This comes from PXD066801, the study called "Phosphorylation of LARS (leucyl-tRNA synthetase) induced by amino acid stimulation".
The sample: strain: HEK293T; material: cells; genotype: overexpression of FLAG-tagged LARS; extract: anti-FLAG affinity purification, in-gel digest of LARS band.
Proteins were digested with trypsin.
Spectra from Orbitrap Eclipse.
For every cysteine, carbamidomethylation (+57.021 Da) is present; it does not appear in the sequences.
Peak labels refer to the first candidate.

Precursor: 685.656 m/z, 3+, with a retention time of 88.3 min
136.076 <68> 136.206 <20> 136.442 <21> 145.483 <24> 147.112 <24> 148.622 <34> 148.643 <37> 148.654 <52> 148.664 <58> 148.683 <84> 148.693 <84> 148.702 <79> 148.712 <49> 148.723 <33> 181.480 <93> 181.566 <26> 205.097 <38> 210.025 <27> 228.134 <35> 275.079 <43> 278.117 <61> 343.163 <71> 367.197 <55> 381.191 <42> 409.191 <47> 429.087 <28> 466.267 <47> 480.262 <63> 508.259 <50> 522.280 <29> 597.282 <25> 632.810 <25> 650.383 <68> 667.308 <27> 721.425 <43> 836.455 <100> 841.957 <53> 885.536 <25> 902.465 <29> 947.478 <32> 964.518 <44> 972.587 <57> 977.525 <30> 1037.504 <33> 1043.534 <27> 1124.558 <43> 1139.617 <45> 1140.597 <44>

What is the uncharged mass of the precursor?
The neutral mass is 2053.946 Da, from (m/z − 1.00728) × 3.

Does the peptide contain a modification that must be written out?
No, none.

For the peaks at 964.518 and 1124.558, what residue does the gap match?
A gap of 160.040 fits cysteine (C) with carbamidomethylation, residue mass 160.031.

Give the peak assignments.
147.112: y1 +K
367.197: y3 +GY
466.267: y4 +V
650.383: y6 +AI
721.425: y7 +A
836.455: y8 +D
964.518: y9 +Q
1124.558: y10 +C
343.163: b3 +IDN
947.478: y9-NH3
632.810: y12-H2O(2+)
136.076: Imm-Y

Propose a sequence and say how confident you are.
IDNLMADGTCQDAAIVGYK
Match confidence: firm

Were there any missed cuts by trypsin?
None present.

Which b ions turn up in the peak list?
b3.